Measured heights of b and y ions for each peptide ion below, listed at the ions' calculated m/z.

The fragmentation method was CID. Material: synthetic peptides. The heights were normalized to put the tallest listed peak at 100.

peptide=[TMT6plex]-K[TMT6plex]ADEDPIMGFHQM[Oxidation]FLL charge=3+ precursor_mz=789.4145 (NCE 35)
    387.250 25 [b3++]
    451.771 6 [b4++]
    509.284 98 [b5++]
    539.290 2 [y4]
    557.811 9 [b6++]
    570.272 3 [y9++]
    587.428 3 [b1]
    614.353 14 [b7++]
    626.815 2 [y10++]
    658.465 5 [b2]
    667.348 5 [y5]
    675.341 6 [y11++]
    679.873 12 [b8++]
    708.384 100 [b9++]
    732.854 6 [y12++]
    773.492 3 [b3]
    804.407 2 [y6]
    850.448 19 [b11++]
    914.477 9 [b12++]
    987.995 3 [b13++]
    1008.497 3 [y8]
    1017.562 6 [b5]
    1061.529 5 [b14++]
    1118.071 2 [b15++]
    1139.538 2 [y9]
    1349.674 17 [y11]

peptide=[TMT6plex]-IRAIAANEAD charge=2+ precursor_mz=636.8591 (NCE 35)
    343.254 1 [b1]
    377.760 2 [b5++]
    413.279 3 [b6++]
    448.167 1 [y4]
    470.301 19 [b7++]
    499.355 2 [b2]
    519.205 1 [y5]
    534.822 100 [b8++]
    570.393 53 [b3]
    590.242 1 [y6]
    683.477 4 [b4]
    754.514 4 [b5]
    825.551 6 [b6]
    930.464 2 [y9]
    939.594 5 [b7]
    1068.636 5 [b8]

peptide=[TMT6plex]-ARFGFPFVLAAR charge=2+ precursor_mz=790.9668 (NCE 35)
    246.156 1 [y2]
    301.207 6 [b1]
    317.193 2 [y3]
    430.277 7 [y4]
    453.263 4 [b6++]
    457.308 17 [b2]
    489.282 2 [y9++]
    526.798 23 [b7++]
    529.346 5 [y5]
    562.816 17 [y10++]
    576.332 40 [b8++]
    604.377 4 [b3]
    632.874 83 [b9++]
    640.867 11 [y11++]
    661.398 6 [b4]
    668.392 100 [b10++]
    676.414 5 [y6]
    703.911 50 [b11++]
    773.467 42 [y7]
    808.467 12 [b5]
    905.519 2 [b6]
    920.535 5 [y8]
    977.557 20 [y9]
    1052.588 9 [b7]
    1124.625 50 [y10]
    1151.656 17 [b8]
    1264.740 15 [b9]
    1280.726 1 [y11]
    1335.777 13 [b10]
    1406.815 48 [b11]

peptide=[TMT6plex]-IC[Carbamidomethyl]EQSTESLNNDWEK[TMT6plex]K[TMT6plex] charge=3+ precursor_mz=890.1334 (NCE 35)
    343.254 10 [b1]
    367.270 18 [y2++]
    376.276 14 [y1]
    431.792 5 [y3++]
    503.285 9 [b2]
    524.831 100 [y4++]
    582.345 9 [y5++]
    632.328 23 [b3]
    639.366 10 [y6++]
    696.388 11 [y7++]
    733.534 21 [y2]
    760.386 22 [b4]
    796.446 24 [y9++]
    847.418 11 [b5]
    860.967 8 [y10++]
    862.576 17 [y3]
    911.491 3 [y11++]
    948.466 9 [b6]
    955.007 18 [y12++]
    1019.036 17 [y13++]
    1048.656 24 [y4]
    1077.508 30 [b7]
    1083.558 5 [y14++]
    1147.062 23 [b15++]
    1163.682 60 [y5]
    1164.540 26 [b8]
    1277.725 15 [y6]
    1391.768 16 [y7]
    1504.852 2 [y8]
    1505.710 6 [b11]
    1591.884 2 [y9]
    1620.737 34 [b12]
    1935.859 6 [b14]

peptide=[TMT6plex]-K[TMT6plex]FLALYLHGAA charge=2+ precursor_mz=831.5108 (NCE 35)
    355.172 12 [y4]
    468.257 3 [y5]
    516.354 17 [b5++]
    587.428 4 [b1]
    597.886 59 [b6++]
    631.320 6 [y6]
    654.428 85 [b7++]
    722.958 67 [b8++]
    734.497 4 [b2]
    744.404 3 [y7]
    751.468 95 [b9++]
    786.987 100 [b10++]
    815.441 3 [y8]
    847.581 5 [b3]
    918.618 10 [b4]
    1031.702 16 [b5]
    1075.594 2 [y10]
    1194.765 22 [b6]
    1307.849 43 [b7]

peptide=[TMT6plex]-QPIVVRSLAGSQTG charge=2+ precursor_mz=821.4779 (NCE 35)
    358.229 34 [b1]
    455.282 2 [b2]
    488.265 1 [y10++]
    505.321 2 [b7++]
    561.863 2 [b8++]
    568.366 5 [b3]
    597.382 4 [b9++]
    625.893 3 [b10++]
    633.320 1 [y7]
    667.434 9 [b4]
    669.409 5 [b11++]
    720.352 1 [y8]
    733.438 22 [b12++]
    766.502 7 [b5]
    783.962 17 [b13++]
    876.453 6 [y9]
    922.604 3 [b6]
    975.522 8 [y10]
    1074.590 7 [y11]
    1122.720 3 [b8]
    1187.674 3 [y12]
    1193.757 3 [b9]
    1250.778 1 [b10]
    1284.727 100 [y13]
    1337.810 2 [b11]

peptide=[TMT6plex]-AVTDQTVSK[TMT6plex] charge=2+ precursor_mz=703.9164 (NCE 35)
    301.207 20 [b1]
    376.276 21 [y1]
    400.276 22 [b2]
    463.308 31 [y2]
    501.323 12 [b3]
    562.376 16 [y3]
    616.350 100 [b4]
    663.424 19 [y4]
    744.409 11 [b5]
    791.482 68 [y5]
    845.457 13 [b6]
    906.509 14 [y6]
    944.525 16 [b7]
    1007.557 36 [y7]
    1031.557 9 [b8]
    1106.625 19 [y8]

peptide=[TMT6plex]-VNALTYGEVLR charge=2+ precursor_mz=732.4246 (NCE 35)
    288.203 3 [y2]
    329.239 33 [b1]
    387.271 32 [y3]
    443.282 28 [b2]
    514.319 37 [b3]
    516.314 4 [y4]
    573.336 17 [y5]
    627.403 57 [b4]
    736.399 9 [y6]
    837.446 41 [y7]
    891.514 19 [b6]
    948.535 15 [b7]
    950.531 32 [y8]
    1021.568 26 [y9]
    1077.578 67 [b8]
    1135.611 100 [y10]
    1176.646 36 [b9]
    1289.730 28 [b10]

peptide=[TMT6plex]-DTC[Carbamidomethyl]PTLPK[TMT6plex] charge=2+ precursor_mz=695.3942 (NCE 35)
    344.234 1 [y4++]
    345.197 29 [b1]
    376.276 8 [y1]
    446.245 8 [b2]
    472.775 4 [y6++]
    473.328 100 [y2]
    586.413 9 [y3]
    606.275 32 [b3]
    687.460 3 [y4]
    784.513 44 [y5]
    804.376 16 [b5]
    917.460 40 [b6]
    944.544 9 [y6]
    1045.591 27 [y7]

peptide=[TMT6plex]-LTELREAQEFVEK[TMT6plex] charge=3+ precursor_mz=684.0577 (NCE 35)
    253.163 1 [y2++]
    343.254 11 [b1]
    376.276 26 [y1]
    421.768 10 [b5++]
    444.302 7 [b2]
    486.290 8 [b6++]
    504.782 1 [y6++]
    505.318 35 [y2]
    521.808 5 [b7++]
    573.345 67 [b3]
    585.838 14 [b8++]
    604.387 24 [y3]
    650.359 55 [b9++]
    686.429 4 [b4]
    723.893 18 [b10++]
    739.414 100 [y10++]
    751.455 41 [y4]
    773.427 21 [b11++]
    803.936 6 [y11++]
    837.949 36 [b12++]
    842.530 1 [b5]
    854.459 28 [y12++]
    880.498 13 [y5]
    971.572 1 [b6]
    1008.556 4 [y6]
    1042.609 3 [b7]
    1079.593 7 [y7]
    1208.636 4 [y8]
    1299.711 3 [b9]
    1446.779 2 [b10]
    1545.847 3 [b11]
    1674.890 2 [b12]

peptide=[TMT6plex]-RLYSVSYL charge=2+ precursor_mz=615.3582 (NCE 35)
    295.165 7 [y2]
    375.229 5 [b4++]
    386.271 9 [b1]
    424.763 6 [b5++]
    468.279 45 [b6++]
    481.266 2 [y4]
    499.355 27 [b2]
    549.811 100 [b7++]
    568.298 1 [y5]
    662.419 3 [b3]
    731.361 3 [y6]
    749.451 3 [b4]
    844.445 5 [y7]
    848.519 15 [b5]
    935.551 16 [b6]
    1098.615 5 [b7]

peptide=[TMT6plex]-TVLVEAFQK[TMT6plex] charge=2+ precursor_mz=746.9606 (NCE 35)
    331.218 38 [b1]
    376.276 34 [y1]
    430.286 59 [b2]
    504.334 31 [y2]
    543.370 99 [b3]
    642.439 67 [b4]
    651.403 52 [y3]
    722.440 64 [y4]
    771.481 77 [b5]
    842.518 53 [b6]
    851.482 100 [y5]
    950.551 86 [y6]
    989.587 27 [b7]
    1063.635 74 [y7]
    1117.646 20 [b8]
    1162.703 40 [y8]

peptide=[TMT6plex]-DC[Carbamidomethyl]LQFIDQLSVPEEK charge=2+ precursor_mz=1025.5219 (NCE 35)
    345.197 4 [b1]
    502.251 100 [y4]
    505.228 9 [b2]
    601.319 12 [y5]
    618.312 21 [b3]
    688.351 14 [y6]
    716.870 5 [y12++]
    746.370 38 [b4]
    773.412 9 [y13++]
    801.435 6 [y7]
    853.427 1 [y14++]
    893.439 26 [b5]
    929.494 21 [y8]
    1006.523 50 [b6]
    1044.521 14 [y9]
    1121.550 73 [b7]
    1157.605 9 [y10]
    1249.608 19 [b8]
    1304.673 15 [y11]
    1362.693 49 [b9]
    1432.732 10 [y12]
    1449.724 20 [b10]
    1545.816 1 [y13]
    1548.793 58 [b11]
    1705.847 2 [y14]
    1774.888 6 [b13]
    1903.931 1 [b14]